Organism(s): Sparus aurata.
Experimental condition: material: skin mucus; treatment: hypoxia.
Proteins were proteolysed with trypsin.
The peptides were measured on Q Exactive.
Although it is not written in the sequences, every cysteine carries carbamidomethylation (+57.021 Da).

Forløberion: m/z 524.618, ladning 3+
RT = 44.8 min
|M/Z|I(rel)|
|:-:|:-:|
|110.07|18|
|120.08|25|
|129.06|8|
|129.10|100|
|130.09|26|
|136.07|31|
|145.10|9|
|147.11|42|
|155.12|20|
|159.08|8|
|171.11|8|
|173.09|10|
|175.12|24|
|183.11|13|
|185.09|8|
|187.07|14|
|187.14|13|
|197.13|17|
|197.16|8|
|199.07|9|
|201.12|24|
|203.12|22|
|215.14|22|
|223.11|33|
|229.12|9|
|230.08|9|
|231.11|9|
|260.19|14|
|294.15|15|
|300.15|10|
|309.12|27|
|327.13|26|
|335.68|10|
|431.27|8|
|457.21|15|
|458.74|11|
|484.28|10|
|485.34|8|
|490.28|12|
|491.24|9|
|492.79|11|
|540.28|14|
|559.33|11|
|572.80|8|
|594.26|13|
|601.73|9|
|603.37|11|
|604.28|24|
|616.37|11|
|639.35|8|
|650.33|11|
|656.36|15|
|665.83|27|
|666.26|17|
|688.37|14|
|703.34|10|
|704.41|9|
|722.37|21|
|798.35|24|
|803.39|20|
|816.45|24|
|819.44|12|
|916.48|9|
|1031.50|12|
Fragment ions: y1 +K at 147.11; y3 +QR at 431.27; y4 +Q at 559.33; y5 +E at 688.37; y6 +D at 803.39; y7 +L at 916.48; y7 2+ at 458.74; y8 +D at 1031.50; y9 2+ +L at 572.80; y11 2+ +GE at 665.83; y12 2+ +L at 722.37; b6 at 656.36; y1-H2O at 129.10; y1-NH3 at 130.09; y5-H2O 2+ at 335.68; int LGE at 300.15
Peptide candidates:
1. KLGELDLDEQQRK (very strong, 99%)
Matched intensity: 33%
Backbone bonds with an ion: 10 of 12
Source protein: Dual specificity mitogen-activated protein kinase kinase 2 (MAP2K2, A0A671WQD6)
Position in protein: 39-51
Taxon: Sparus aurata
Residues whose order the peaks leave open: G3-E4, Q11-R12